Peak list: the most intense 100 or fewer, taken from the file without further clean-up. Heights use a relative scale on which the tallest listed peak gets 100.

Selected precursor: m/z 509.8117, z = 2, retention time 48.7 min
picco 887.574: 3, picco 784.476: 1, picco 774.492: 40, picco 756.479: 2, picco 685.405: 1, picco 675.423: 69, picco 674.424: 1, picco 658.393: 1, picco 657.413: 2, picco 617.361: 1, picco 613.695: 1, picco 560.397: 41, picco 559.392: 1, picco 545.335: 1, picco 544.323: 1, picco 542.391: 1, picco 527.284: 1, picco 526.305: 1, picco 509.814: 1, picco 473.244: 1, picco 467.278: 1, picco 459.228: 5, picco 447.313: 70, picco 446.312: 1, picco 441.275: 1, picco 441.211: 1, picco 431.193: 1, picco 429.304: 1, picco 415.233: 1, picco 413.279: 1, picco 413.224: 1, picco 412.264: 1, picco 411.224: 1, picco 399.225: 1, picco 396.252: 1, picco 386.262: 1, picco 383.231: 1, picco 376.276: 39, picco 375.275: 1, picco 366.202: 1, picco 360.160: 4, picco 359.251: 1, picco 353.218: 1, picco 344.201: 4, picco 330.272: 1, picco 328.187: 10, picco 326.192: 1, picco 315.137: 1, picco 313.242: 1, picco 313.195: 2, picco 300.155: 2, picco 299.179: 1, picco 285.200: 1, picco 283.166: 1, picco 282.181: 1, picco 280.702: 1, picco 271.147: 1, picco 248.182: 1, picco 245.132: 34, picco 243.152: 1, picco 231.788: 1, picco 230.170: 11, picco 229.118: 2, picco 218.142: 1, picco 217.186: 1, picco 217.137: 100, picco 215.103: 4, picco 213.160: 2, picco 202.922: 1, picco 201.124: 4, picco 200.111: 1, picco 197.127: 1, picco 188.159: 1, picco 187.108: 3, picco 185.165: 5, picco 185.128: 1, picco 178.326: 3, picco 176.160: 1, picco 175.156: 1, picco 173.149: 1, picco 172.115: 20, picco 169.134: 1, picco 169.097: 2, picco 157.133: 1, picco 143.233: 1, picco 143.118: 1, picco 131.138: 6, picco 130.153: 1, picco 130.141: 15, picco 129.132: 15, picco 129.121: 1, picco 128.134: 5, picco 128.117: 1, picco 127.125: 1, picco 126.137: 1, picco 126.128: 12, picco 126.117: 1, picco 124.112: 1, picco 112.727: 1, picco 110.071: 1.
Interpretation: MLVDLAK(tmt) [near certain, 99%]
PTMs: a TMT 6/10/11-plex tag on K7
Molecular formula: C43[13C]4H84N9[15N]O12S
Calculated mass: 1017.6095 Da
Intensity explained: 89%
Backbone bonds with an ion: 6 of 6
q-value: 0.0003
Protein match: Glucose-6-phosphate isomerase (GPI, P06744)
Taxon: Homo sapiens
Observed mass: 1017.609 Da
Peaks accounted for:
376.276: y1
447.313: y2
560.397: y3
675.423: y4
774.492: y5
887.574: y6
245.132: b2
344.201: b3
459.228: b4
359.251: y1-NH3
429.304: y2-H2O
542.391: y3-H2O
657.413: y4-H2O
658.393: y4-NH3
756.479: y5-H2O
326.192: b3-H2O
217.137: a2
509.814: precursor++
157.133: int(LA-CO)
185.128: int(LA)
185.165: int(LV-CO)
187.108: int(VD-CO)
201.124: int(DL-CO)
213.160: int(LV)
215.103: int(VD)
229.118: int(DL)
300.155: int(DLA)
328.187: int(LVD)
399.225: int(VDLA)
230.170: tag ion
126.117: tag reporter
126.128: tag reporter
126.137: tag reporter
127.125: tag reporter
128.134: tag reporter
129.132: tag reporter
130.141: tag reporter
131.138: tag reporter
218.142: a2 M+1

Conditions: Sample species: Homo sapiens. Recorded for this sample: material: cultured cells. Proteins were cut into peptides with trypsin. Which instrument and fragmentation? Orbitrap Fusion Lumos and HCD.